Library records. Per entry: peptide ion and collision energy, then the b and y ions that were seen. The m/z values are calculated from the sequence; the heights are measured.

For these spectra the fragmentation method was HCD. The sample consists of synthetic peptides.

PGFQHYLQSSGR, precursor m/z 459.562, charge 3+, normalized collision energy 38
136.073 : 100 Imm-Y
155.081 : 22 b2
175.119 : 36 y1
232.140 : 6 y2
284.137 : 20 b5++
302.150 : 15 b3
319.172 : 19 y3
365.669 : 5 b6++
406.204 : 44 y4
422.211 : 3 b7++
430.208 : 23 b4
474.238 : 13 y8++
529.756 : 7 b9++
534.263 : 47 y5
567.267 : 43 b5
640.313 : 6 y11++
647.347 : 58 y6
730.331 : 7 b6
810.410 : 41 y7
947.469 : 18 y8

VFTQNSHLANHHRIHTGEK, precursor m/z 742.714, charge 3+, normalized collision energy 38
147.113 : 48 y1
247.144 : 100 b2
434.225 : 71 y4
571.283 : 22 y5
650.337 : 20 y11++
706.879 : 19 y12++
775.408 : 24 y13++
818.924 : 19 y14++
840.469 : 18 y7
875.946 : 30 y15++
977.528 : 69 y8
990.499 : 26 y17++
1228.629 : 17 y10
1299.667 : 28 y11

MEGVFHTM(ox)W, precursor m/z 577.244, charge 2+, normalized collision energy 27
205.097 : 42 y1
261.090 : 47 b2
318.112 : 16 b3
352.133 : 3 y2
453.180 : 5 y3
590.239 : 12 y4
701.308 : 3 b6
737.308 : 26 y5
836.376 : 4 y6
893.397 : 100 y7
1022.440 : 35 y8

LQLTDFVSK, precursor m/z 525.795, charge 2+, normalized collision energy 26
147.113 : 1 y1
234.145 : 6 y2
242.150 : 54 b2
333.213 : 2 y3
348.682 : 1 y6++
355.234 : 6 b3
405.224 : 1 y7++
456.282 : 1 b4
469.253 : 5 y8++
480.282 : 4 y4
571.309 : 1 b5
595.309 : 5 y5
696.356 : 29 y6
809.440 : 100 y7
817.445 : 1 b7
937.499 : 6 y8

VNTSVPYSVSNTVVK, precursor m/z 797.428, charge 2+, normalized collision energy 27
147.113 : 1 y1
214.119 : 8 b2
246.181 : 1 y2
315.166 : 6 b3
345.250 : 1 y3
402.198 : 8 b4
446.297 : 1 y4
501.267 : 7 b5
547.298 : 7 y10++
560.340 : 1 y5
596.832 : 2 y11++
647.372 : 4 y6
746.441 : 2 y7
761.383 : 1 b7
833.473 : 3 y8
848.415 : 2 b8
947.483 : 2 b9
996.536 : 2 y9
1093.589 : 100 y10
1192.657 : 5 y11
1279.689 : 3 y12
1380.737 : 3 y13